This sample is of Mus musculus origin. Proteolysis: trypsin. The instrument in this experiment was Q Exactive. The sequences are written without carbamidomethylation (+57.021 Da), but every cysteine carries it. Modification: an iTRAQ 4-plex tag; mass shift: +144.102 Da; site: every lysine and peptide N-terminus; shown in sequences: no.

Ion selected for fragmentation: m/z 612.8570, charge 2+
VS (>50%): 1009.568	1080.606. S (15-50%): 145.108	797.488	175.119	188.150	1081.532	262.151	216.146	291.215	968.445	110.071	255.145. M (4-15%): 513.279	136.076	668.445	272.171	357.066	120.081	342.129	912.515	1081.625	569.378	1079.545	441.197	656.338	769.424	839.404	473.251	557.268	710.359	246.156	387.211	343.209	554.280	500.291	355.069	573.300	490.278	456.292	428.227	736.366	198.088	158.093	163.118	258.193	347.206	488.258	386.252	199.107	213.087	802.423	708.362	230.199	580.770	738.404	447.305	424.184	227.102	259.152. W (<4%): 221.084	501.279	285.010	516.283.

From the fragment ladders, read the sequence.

In neutral form, the 2+ precursor at m/z 612.8570 has a mass of 1223.699 Da.

In the y series, reading runs from the C-terminus and begins at water plus a proton (19.018):
y1 175.119: +156.101 = R
y2 272.171: +97.052 = P
y3 343.209: +71.038 = A
y4 456.292: +113.083 = L/I
y5 569.378: +113.086 = L/I
y6 668.445: +99.067 = V
y7 797.488: +129.043 = E
y8 912.515: +115.027 = D
y9 1009.568: +97.053 = P
From the last y ion to the intact peptide (MH+): 215.14 = A with the terminal +144.10

b ions in order from the N-terminus, measured from a proton (1.007):
b1 216.146: +215.139 = A with the terminal +144.10
b3 428.227: +212.081 = a gap consistent with D + P
b4 557.268: +129.041 = E
b5 656.338: +99.070 = V
b6 769.424: +113.086 = L/I

The peptide in the match is APDEVLLAPR, at 1223.700 Da by calculation. The masses do not tell L from I, so that choice is not read from the ladders.

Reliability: 0.99
What each peak is:
145.108,cleaved tag
158.093,y1-NH3+
175.119,y1+
188.150,a1+
213.087,PD internal
216.146,b1+
255.145,y2-NH3+
272.171,y2+
342.129,PDE internal
343.209,y3+
428.227,b3+
441.197,PDEV internal
456.292,y4+
554.280,PDEVL internal
557.268,b4+
569.378,y5+
656.338,b5+
668.445,y6+
769.424,b6+
797.488,y7+
912.515,y8+
1009.568,y9+